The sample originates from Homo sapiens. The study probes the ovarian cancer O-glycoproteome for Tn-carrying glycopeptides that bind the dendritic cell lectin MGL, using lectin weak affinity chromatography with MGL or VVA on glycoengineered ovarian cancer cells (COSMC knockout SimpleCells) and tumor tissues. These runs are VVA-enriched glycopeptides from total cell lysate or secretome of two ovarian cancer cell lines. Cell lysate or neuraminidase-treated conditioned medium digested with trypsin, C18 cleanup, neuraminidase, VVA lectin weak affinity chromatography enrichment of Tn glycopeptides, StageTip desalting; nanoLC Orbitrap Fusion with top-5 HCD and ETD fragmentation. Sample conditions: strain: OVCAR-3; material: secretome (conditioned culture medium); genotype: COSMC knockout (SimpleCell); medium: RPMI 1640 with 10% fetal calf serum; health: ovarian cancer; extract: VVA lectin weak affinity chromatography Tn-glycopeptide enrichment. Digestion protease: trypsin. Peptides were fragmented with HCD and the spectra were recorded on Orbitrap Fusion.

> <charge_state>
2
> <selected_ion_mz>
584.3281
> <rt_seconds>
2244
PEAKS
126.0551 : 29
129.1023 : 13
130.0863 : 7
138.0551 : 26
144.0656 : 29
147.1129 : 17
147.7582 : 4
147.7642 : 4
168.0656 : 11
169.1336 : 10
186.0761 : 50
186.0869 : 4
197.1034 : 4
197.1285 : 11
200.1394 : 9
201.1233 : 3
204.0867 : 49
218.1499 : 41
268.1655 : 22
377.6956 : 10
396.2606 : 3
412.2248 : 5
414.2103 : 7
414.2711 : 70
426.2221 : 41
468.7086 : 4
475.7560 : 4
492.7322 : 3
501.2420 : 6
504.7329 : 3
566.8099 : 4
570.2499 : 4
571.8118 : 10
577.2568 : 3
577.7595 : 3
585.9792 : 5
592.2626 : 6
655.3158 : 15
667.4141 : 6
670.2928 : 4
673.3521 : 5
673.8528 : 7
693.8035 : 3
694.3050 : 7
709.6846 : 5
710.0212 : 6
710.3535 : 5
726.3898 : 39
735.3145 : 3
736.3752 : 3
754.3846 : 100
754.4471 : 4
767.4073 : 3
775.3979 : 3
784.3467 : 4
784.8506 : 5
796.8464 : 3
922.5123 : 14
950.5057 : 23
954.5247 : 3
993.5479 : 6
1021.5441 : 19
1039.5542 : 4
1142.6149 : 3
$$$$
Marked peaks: y(1) (147.11), y(2) (218.15), y(4) (414.27), y(7) (667.41), y(8) (754.45), y(10) (954.52), b(4) (414.21), b(5) (501.24), b(7) (655.32), b(8) (754.38), b(8)++ (377.70), b(9)++ (426.22), b(10) (950.51), b(10)++ (475.76), b(11) (1021.54), y(1)-H2O (129.10), y(1)-NH3 (130.09), y(2)-H2O (200.14), y(2)-NH3 (201.12), y(4)-H2O (396.26), b(2)-NH3 (197.10), b(8)-H2O (736.38), a(8) (726.39), a(10) (922.51), a(11) (993.55), int(VP-CO) (169.13), int(VP) (197.13), int(PVA) (268.17)
Suggested sequence: GRAESPGVPVAK (confidence 99%)
PTMs: none; Elemental formula: C50H86N16O16; Calculated mass: 1166.6408 Da; Precursor error: +0.7 ppm; Bond coverage: 8 of 11; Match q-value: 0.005; Source protein: Xylosyltransferase 2 (XYLT2, Q9H1B5); Protein positions: 83-94; Species: Homo sapiens; Precursor neutral mass: 1166.642 Da; Order not shown by the fragments: G1-R2, A3-E4, P6-G7